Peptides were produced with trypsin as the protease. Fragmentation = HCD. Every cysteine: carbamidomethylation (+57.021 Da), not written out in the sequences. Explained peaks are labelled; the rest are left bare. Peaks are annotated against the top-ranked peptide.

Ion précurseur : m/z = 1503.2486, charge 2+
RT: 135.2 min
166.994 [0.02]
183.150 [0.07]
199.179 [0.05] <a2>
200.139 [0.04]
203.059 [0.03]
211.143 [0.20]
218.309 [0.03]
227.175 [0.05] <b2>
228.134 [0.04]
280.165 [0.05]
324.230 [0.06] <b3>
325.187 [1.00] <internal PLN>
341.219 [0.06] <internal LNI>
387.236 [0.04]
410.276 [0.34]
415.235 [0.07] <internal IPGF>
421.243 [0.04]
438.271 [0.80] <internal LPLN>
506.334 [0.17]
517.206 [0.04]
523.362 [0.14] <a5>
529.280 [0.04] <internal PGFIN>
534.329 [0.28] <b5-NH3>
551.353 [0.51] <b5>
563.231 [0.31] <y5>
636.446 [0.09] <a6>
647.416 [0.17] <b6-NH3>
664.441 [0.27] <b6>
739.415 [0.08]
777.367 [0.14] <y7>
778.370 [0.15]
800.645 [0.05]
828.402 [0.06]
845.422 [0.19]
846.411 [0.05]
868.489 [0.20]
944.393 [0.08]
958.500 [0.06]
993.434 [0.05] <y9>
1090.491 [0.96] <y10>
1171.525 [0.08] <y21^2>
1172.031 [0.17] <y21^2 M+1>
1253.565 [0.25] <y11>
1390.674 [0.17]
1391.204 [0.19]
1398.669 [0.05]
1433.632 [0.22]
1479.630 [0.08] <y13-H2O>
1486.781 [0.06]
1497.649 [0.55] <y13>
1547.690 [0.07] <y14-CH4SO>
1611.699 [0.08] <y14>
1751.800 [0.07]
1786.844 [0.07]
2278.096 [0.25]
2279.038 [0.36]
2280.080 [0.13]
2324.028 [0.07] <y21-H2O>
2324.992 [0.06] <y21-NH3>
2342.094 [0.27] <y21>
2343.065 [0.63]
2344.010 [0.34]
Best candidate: LLPLNIPGFINTTNPM[+15.9949]YPSETIGDEDK
Probability: 90%
Alternative assignments: none close
Mods: oxidation on M16 | Precursor mass error: +2.9 ppm | Protein match: Prepilin-type cleavage/methylation domain-containing protein (B9G79_05670, A0A1Z3N6H4) | Organism: Bdellovibrio bacteriovorus | Residues whose order the peaks leave open: L4-N5, P7-T13, P15-M16, S19-E20, T21-I22, G23-K27